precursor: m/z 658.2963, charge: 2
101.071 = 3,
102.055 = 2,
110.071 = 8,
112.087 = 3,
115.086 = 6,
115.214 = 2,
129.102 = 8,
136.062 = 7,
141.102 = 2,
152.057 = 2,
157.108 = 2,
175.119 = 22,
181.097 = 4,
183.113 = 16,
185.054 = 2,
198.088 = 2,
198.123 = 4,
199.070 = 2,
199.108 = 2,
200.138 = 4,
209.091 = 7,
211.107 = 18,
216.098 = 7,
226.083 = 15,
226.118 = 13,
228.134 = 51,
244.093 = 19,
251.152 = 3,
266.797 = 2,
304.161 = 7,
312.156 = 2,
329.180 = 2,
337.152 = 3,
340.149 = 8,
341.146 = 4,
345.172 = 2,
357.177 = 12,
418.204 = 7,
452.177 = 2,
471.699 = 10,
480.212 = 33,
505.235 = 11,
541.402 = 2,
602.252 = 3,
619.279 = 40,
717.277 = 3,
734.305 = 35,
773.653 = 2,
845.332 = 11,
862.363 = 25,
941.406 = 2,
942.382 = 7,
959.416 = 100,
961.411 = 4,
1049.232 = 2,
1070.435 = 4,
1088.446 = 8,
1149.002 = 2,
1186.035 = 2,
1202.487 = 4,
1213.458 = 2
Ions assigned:
175.119  y1
304.161  y2
418.204  y3
505.235  y4
619.279  y5
734.305  y6
862.363  y7
959.416  y8
480.212  y8++
228.134  b2
357.177  b3
157.108  y1-H2O
602.252  y5-NH3
717.277  y6-NH3
845.332  y7-NH3
941.406  y8-H2O
942.382  y8-NH3
471.699  y8-NH3++
211.107  b2-NH3
340.149  b3-NH3
200.138  a2
329.180  a3
198.123  internal PQ-CO
216.098  internal NE-CO
226.083  internal NE-H2O
226.118  internal PQ
244.093  internal NE
341.146  internal NEP
101.071  Imm-Q
102.055  Imm-E
112.087  Imm-R-NH3
Possible sequences:
1) INEPQDNSNER (0.99)
Modified residues: none
Calculated monoisotopic mass: 1314.5800 Da
Error: -1.5 ppm
Matched intensity: 81%
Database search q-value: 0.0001
Species: Neurospora crassa
Stretches of unproven order: I1-N2

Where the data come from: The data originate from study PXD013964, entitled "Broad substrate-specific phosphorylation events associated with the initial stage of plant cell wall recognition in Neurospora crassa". organism=Neurospora crassa. Experimental condition: strain: FGSC 2489; genotype: wild type; medium: Vogel's salts, pre-grown on 2% sucrose; treatment: glucomannodextrins; dose: 2 mM; time: 2 minute. Cleaved with trypsin. For these measurements the instrument was Q Exactive.